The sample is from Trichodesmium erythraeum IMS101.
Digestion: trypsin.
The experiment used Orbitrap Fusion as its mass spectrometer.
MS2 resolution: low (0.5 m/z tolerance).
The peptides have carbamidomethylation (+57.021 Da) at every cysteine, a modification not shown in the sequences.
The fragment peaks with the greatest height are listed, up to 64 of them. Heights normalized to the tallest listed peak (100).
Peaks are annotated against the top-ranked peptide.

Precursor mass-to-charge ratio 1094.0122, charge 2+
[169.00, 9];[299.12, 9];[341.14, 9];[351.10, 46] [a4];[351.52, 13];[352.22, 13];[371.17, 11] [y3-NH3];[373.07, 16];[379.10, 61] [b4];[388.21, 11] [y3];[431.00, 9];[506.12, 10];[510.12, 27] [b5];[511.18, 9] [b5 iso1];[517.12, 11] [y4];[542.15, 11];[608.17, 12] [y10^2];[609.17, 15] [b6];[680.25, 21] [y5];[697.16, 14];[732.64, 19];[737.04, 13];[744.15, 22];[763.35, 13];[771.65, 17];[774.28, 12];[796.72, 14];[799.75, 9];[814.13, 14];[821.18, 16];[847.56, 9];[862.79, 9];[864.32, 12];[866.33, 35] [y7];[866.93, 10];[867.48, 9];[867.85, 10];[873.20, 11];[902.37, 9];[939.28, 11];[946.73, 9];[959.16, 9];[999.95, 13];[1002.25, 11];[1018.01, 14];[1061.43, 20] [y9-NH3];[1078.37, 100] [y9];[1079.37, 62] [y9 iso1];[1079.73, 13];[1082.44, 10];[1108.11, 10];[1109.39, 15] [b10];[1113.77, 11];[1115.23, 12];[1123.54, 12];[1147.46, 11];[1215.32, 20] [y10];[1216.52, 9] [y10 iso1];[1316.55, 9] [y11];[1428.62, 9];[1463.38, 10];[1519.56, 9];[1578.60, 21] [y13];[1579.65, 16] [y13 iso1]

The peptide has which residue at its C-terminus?
R, arginine.

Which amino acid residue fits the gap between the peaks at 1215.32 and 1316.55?
Spacing 101.23 -> threonine (T), residue mass 101.05.

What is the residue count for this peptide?
19 residues in total.

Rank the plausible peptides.
[Gln->pyro-Glu]-QPAVMVDFTHPDSVYENVR
Probability: 0.99

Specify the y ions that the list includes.
y3, y4, y5, y7, y9, y10, y11 and y13.

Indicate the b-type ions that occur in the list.
b4, b5, b6 and b10.

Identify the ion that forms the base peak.
At m/z 1078.37: y9, corresponding to the last 9 residues (PDSVYENVR), charge 1+.

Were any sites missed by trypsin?
No missed cleavages.